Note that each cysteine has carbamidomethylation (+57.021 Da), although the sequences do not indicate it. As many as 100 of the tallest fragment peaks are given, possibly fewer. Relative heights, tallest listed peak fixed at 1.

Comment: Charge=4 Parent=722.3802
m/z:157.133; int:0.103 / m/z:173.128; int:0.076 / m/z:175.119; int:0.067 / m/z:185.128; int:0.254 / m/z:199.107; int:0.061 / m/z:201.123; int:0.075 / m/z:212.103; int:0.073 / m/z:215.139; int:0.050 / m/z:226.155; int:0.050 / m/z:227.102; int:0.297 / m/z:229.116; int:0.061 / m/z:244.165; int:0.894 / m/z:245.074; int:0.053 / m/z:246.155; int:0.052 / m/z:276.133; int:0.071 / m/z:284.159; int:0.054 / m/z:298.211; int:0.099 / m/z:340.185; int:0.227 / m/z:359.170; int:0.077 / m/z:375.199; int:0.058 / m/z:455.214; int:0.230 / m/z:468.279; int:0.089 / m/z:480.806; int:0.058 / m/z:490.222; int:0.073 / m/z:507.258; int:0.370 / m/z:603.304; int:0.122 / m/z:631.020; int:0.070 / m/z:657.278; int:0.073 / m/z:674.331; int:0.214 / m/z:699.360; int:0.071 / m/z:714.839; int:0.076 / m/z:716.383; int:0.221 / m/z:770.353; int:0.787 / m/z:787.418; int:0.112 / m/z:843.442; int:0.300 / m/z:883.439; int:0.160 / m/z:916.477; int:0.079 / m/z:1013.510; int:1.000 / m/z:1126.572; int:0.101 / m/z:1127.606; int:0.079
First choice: LAISTLEDLANGSFQTVIPEIDSLDPK (0.90)
Modifications: none | Chemical formula: C128H208N30O45 | Calculated mass: 2885.4910 Da | Mass error: +0.2 ppm | Share of listed intensity explained: 67% | Bond coverage: 7 of 26 | Species: Pseudomonas aeruginosa | Measured neutral mass: 2885.492 Da | Order not fixed by the main ion series: L1-A2, S4-D8, L9-I18, P19-E20, D22-D25, P26-K27
Peak assignments: 157.133 (a_2), 173.128 (int IS-CO), 185.128 (b_2), 199.107 (int PE-CO), 201.123 (int IS), 215.139 (int TL), 226.155 (y_2-H2O), 227.102 (int PE), 229.116 (int DL), 244.165 (y_2), 245.074 (int ED), 276.133 (int FQ), 298.211 (b_3), 340.185 (int IPE), 455.214 (int PEID), 468.279 (b_5-H2O), 507.258 (y_9++), 674.331 (y_6), 787.418 (y_7), 843.442 (b_8), 1013.510 (y_9)

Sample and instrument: Sample origin: Pseudomonas aeruginosa PAO1. The sample: material: cells; medium: M9 minimal medium; time: 16 h (mid-log phase). Digest: trypsin. Acquisition was done on Q Exactive.